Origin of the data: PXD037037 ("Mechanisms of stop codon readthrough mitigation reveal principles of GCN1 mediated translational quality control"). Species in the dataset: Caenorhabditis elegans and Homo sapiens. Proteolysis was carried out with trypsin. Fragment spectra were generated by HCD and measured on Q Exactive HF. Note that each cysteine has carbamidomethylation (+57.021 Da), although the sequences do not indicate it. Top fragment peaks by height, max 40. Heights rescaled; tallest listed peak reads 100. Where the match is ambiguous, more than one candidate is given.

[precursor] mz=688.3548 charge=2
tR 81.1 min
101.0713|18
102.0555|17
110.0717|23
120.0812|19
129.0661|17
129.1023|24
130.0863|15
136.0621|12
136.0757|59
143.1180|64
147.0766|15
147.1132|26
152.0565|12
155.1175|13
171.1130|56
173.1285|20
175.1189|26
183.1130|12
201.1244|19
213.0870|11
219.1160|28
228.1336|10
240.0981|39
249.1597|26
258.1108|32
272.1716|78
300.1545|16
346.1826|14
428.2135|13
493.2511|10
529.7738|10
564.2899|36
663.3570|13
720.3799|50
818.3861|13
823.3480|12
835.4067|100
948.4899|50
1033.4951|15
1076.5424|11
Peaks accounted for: 175.1189 (y1 +R); 346.1826 (y3 +NG); 493.2511 (y4 +F); 564.2899 (y5 +A); 663.3570 (y6 +V); 720.3799 (y7 +G); 835.4067 (y8 +N(+0.98)); 948.4899 (y9 +L); 1076.5424 (y10 +Q); 171.1130 (b2 +AV); 300.1545 (b3 +E); 428.2135 (b4 +Q); 818.3861 (y8-NH3); 143.1180 (a2); 228.1336 (GVA internal); 240.0981 (EQ-H2O internal); 258.1108 (EQ internal); 101.0713 (imm Q); 102.0555 (imm E); 120.0812 (imm F)
Proposed peptides: {"AVEQLN(+0.98)GVAFNGR": "confident"}
Theoretical neutral mass: 1374.6892 Da; Cleavages seen: 10 of 12; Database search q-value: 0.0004; From protein: RRM domain-containing protein (CELE_R06C1.4, O62337); Taxon: Caenorhabditis elegans; Neutral mass: 1374.695 Da